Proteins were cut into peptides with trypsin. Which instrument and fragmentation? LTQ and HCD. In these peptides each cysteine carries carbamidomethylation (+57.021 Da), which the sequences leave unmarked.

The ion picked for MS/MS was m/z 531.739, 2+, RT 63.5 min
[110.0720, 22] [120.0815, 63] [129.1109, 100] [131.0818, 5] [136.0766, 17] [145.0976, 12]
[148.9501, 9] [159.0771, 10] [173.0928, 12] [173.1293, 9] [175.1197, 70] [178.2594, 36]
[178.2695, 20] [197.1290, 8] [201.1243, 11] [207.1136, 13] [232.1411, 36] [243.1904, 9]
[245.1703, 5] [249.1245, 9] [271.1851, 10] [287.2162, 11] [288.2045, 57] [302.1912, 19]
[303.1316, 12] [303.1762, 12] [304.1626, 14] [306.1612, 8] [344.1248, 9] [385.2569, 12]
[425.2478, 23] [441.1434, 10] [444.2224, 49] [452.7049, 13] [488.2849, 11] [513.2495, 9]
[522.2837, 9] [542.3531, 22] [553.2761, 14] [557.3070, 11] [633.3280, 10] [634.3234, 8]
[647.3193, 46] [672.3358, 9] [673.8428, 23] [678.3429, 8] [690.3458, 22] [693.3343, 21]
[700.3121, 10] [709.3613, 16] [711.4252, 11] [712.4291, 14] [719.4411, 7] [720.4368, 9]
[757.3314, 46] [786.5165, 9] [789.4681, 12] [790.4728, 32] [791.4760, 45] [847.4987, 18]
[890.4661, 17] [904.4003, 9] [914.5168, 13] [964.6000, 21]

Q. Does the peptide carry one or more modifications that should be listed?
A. Affirmative: oxidation on M5.

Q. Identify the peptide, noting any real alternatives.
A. ASFGM(+15.99)YNTR
Match confidence: 99%

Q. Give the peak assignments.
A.
y1	175.1197
immonium F	120.0815
y6	757.3314
y6-CH4SO	693.3343
immonium Y	136.0766
y4	553.2761
y7++	452.7049
b2	159.0771
y5	700.3121
y7	904.4003
a2	131.0818

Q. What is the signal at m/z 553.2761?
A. That's y4 at m/z 553.2761, in other words the last 4 residues (YNTR), charge 1+.

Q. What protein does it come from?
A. Cysteine desulfurase (RHE_CH02249, Q2K807), residues 387 to 395.